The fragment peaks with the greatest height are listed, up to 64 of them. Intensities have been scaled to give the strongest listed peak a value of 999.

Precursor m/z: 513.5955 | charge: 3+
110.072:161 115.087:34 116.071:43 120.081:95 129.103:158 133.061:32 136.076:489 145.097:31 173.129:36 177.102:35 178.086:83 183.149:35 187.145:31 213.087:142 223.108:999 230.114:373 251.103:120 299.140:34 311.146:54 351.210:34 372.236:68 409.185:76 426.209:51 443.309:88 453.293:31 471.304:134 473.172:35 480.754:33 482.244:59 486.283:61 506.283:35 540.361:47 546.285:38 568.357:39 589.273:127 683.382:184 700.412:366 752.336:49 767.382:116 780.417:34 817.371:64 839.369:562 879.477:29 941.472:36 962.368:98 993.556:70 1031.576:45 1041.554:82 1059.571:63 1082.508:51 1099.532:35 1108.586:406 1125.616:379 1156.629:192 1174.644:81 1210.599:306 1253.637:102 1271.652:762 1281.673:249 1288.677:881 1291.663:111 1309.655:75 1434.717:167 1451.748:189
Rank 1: SYYPRGDSRKVPN
Match probability: 99%
Competing matches: n/a
Modifications: none
Elemental formula: C67H103N21O21
Protein: Enamelin (ENAM, Q9NRM1)
Taxon: Homo sapiens
Neutral mass: 1537.765 Da
Labelled peaks:
133.061 y1
136.076 immonium Y
213.087 y2-NH3
223.108 a2
230.114 y2
251.103 b2
372.236 int(SRK)
426.209 int(PRGD)
471.304 int(SRKV)
683.382 y6-NH3
700.412 y6
839.369 b7
1082.508 b9
1108.586 y10-NH3
1125.616 y10
1210.599 b10
1271.652 y11-NH3
1281.673 a11
1288.677 y11
1291.663 b11-H2O
1309.655 b11
1434.717 y12-NH3
1451.748 y12

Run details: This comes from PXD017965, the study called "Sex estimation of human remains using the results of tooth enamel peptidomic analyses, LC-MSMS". The sample was sourced from Homo sapiens. No protease was added before measurement. The mass spectrometer used for acquisition was Q Exactive.